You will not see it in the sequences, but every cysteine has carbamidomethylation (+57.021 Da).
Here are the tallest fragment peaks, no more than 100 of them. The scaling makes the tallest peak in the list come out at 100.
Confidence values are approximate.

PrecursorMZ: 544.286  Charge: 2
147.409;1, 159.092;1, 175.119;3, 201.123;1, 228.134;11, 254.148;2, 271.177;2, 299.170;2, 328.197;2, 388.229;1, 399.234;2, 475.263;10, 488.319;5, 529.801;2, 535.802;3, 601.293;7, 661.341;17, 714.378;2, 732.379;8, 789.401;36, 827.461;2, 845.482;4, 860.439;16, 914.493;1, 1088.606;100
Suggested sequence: GGLAGAWSAAAR (firm)
Mods: none | Chemical formula: C47H74N16O14 | Monoisotopic mass: 1086.5570 Da | Intensity explained: 44% | Source protein: Fibronectin type-III domain-containing protein 3a isoform X1 (LOC113501482, A0A7E5WE53) | Protein positions: 1147-1158 | Measured neutral mass: 1086.557 Da
Peaks accounted for:
175.119: y1
388.229: y4
475.263: y5
661.341: y6
732.379: y7
789.401: y8
860.439: y9
228.134: b3
299.170: b4
271.177: a4
159.092: immonium W

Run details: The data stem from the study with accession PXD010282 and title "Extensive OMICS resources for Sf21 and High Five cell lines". The study's record names Spodoptera frugiperda and Trichoplusia ni. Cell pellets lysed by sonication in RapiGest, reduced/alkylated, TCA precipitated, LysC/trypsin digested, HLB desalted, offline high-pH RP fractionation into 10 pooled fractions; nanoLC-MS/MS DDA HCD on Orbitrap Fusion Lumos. The sample: strain: High Five; material: cells; extract: tryptic peptides, high pH reversed-phase prefractionated; method: MaxQuant Andromeda peak list, HCD FTMS. The enzyme used for digestion was trypsin. Fragment peaks have been charge-reduced to 1+ wherever their charge could be determined.